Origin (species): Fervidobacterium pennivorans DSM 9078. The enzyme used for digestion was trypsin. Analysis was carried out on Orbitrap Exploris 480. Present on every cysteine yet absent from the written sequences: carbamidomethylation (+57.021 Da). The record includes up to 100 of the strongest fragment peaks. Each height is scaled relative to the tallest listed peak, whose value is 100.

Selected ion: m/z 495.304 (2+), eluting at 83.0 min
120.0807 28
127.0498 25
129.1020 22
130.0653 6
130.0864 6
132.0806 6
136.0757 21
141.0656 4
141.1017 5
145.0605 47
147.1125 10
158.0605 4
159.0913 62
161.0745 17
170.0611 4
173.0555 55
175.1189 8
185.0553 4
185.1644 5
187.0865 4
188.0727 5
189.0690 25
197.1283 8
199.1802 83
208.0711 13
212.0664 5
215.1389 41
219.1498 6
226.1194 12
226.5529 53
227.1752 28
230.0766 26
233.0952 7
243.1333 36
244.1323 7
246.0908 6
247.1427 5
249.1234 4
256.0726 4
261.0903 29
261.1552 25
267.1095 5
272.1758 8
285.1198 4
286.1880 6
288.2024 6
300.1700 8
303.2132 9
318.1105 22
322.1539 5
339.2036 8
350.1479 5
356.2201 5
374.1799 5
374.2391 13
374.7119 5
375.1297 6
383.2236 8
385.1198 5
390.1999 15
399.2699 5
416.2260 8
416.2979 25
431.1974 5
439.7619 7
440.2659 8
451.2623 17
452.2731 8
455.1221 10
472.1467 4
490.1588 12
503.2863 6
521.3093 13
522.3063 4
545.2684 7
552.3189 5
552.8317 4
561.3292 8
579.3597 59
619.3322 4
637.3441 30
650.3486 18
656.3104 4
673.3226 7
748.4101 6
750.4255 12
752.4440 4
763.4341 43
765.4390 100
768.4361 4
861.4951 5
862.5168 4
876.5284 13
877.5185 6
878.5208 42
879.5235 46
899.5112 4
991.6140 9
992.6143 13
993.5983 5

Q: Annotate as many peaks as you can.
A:
147.1125	y(1)
261.1552	y(2)
374.2391	y(3)
521.3093	y(4)
650.3486	y(5)
763.4341	y(6)
227.1752	b(2)
129.1020	y(1)-H2O
130.0864	y(1)-NH3
199.1802	a(2)
120.0807	imm. F

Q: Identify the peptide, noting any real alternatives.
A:
#1 LLLEFLNK - 0.99
Apparently also in the isolation window: DGGMEIIWYLRK [z=3] - b(2) 173.0555, b(3) 230.0766, y(2) 303.2132, y(3) 416.2979, b(5) 490.1588, y(4) 579.3597, y(5) 765.4390, y(6) 878.5208, y(7) 991.6140